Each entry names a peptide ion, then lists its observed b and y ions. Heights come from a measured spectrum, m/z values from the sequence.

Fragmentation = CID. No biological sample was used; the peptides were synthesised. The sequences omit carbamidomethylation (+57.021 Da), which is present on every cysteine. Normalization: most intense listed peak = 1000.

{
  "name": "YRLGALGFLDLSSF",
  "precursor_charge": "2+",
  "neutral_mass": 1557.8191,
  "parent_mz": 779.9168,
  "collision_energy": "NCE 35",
  "peak_list": {"253.118": [40, "y2"], "320.172": [120, "b2"], "340.150": [40, "y3"], "433.256": [100, "b3"], "439.748": [20, "b8(2+)"], "453.234": [20, "y4"], "490.277": [40, "b4"], "496.290": [30, "b9(2+)"], "553.803": [60, "b10(2+)"], "561.314": [70, "b5"], "568.261": [40, "y5"], "610.345": [70, "b11(2+)"], "653.861": [90, "b12(2+)"], "674.398": [230, "b6"], "681.345": [110, "y6"], "697.377": [1000, "b13(2+)"], "698.385": [570, "y13(2+)"], "731.420": [60, "b7"], "828.414": [30, "y7"], "878.488": [90, "b8"], "885.435": [60, "y8"], "991.572": [120, "b9"], "998.519": [230, "y9"], "1069.556": [30, "y10"], "1106.599": [100, "b10"], "1126.578": [40, "y11"], "1219.683": [140, "b11"], "1239.662": [50, "y12"], "1306.715": [90, "b12"], "1393.747": [30, "b13"]}
}

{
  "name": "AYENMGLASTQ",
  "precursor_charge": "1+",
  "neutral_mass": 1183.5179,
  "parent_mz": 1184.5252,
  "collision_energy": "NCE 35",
  "peak_list": {"406.193": [42, "y4"], "519.277": [56, "y5"], "576.299": [181, "y6"], "609.234": [69, "b5"], "666.255": [69, "b6"], "707.339": [194, "y7"], "779.339": [486, "b7"], "821.382": [153, "y8"], "850.376": [1000, "b8"], "937.408": [458, "b9"], "950.425": [236, "y9"], "1038.456": [708, "b10"], "1113.488": [28, "y10"]}
}

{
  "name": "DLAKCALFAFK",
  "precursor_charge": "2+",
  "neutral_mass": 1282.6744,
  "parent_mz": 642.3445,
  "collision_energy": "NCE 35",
  "peak_list": {"229.118": [100, "b2"], "294.181": [140, "y2"], "300.155": [50, "b3"], "365.218": [130, "y3"], "428.250": [30, "b4"], "460.239": [40, "b8(2+)"], "492.770": [360, "y8(2+)"], "495.758": [20, "b9(2+)"], "512.287": [210, "y4"], "528.289": [610, "y9(2+)"], "584.831": [640, "y10(2+)"], "588.281": [80, "b5"], "625.371": [100, "y5"], "659.318": [30, "b6"], "696.408": [240, "y6"], "772.402": [100, "b7"], "856.439": [1000, "y7"], "919.471": [100, "b8"], "984.534": [240, "y8"], "990.508": [200, "b9"], "1055.571": [180, "y9"], "1137.576": [120, "b10"]}
}

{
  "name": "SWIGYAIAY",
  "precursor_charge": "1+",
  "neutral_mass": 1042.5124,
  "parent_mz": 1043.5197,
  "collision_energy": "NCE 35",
  "peak_list": {"600.303": [30, "y5"], "607.287": [60, "b5"], "657.324": [70, "y6"], "678.325": [370, "b6"], "770.408": [140, "y7"], "791.409": [700, "b7"], "862.446": [1000, "b8"]}
}

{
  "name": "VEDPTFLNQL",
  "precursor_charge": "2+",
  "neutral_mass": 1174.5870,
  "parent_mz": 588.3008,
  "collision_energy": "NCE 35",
  "peak_list": {"229.118": [231, "b2"], "260.160": [38, "y2"], "344.145": [154, "b3"], "374.203": [372, "y3"], "441.198": [38, "b4"], "487.287": [1000, "y4"], "542.246": [231, "b5"], "634.356": [192, "y5"], "689.314": [564, "b6"], "802.398": [475, "b7"], "832.456": [154, "y7"], "916.441": [90, "b8"], "947.483": [90, "y8"], "1044.500": [77, "b9"]}
}

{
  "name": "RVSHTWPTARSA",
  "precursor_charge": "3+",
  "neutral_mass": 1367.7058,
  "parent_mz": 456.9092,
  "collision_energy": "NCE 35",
  "peak_list": {"240.638": [20, "b4(2+)"], "291.161": [90, "b5(2+)"], "301.666": [350, "y6(2+)"], "343.209": [20, "b3"], "384.201": [370, "b6(2+)"], "394.706": [90, "y7(2+)"], "404.225": [40, "y4"], "432.727": [20, "b7(2+)"], "445.230": [160, "y8(2+)"], "480.268": [110, "b4"], "505.273": [80, "y5"], "513.759": [10, "y9(2+)"], "581.315": [160, "b5"], "602.326": [1000, "y6"], "606.810": [20, "y11(2+)"], "767.395": [100, "b6"], "788.405": [30, "y7"]}
}

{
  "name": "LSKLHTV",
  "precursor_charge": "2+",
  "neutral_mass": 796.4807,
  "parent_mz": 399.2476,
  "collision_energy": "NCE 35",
  "peak_list": {"118.086": [20, "y1"], "201.123": [430, "b2"], "219.134": [430, "y2"], "290.184": [270, "b5(2+)"], "299.190": [360, "y5(2+)"], "329.218": [50, "b3"], "340.708": [1000, "b6(2+)"], "342.706": [490, "y6(2+)"], "356.193": [150, "y3"], "442.302": [80, "b4"], "469.277": [220, "y4"], "579.361": [780, "b5"], "597.372": [740, "y5"], "680.409": [90, "b6"], "684.404": [600, "y6"]}
}

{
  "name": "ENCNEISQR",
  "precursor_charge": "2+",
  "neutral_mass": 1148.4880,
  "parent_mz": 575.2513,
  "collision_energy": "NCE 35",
  "peak_list": {"175.119": [50, "y1"], "244.093": [30, "b2"], "303.178": [110, "y2"], "373.693": [50, "y6(2+)"], "390.210": [1000, "y3"], "404.123": [20, "b3"], "453.709": [60, "y7(2+)"], "503.294": [370, "y4"], "510.730": [20, "y8(2+)"], "518.166": [20, "b4"], "632.336": [90, "y5"], "647.209": [30, "b5"], "746.379": [110, "y6"], "760.293": [60, "b6"], "906.410": [60, "y7"], "975.384": [10, "b8"]}
}

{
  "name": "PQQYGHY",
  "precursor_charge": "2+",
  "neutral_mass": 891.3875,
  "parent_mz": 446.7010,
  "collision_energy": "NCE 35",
  "peak_list": {"182.081": [90, "y1"], "226.119": [470, "b2"], "319.140": [100, "y2"], "334.145": [80, "y5(2+)"], "354.177": [160, "b3"], "356.164": [1000, "b6(2+)"], "376.162": [150, "y3"], "398.175": [50, "y6(2+)"], "517.241": [60, "b4"], "539.225": [260, "y4"], "574.262": [90, "b5"], "667.283": [360, "y5"], "711.321": [180, "b6"], "795.342": [100, "y6"]}
}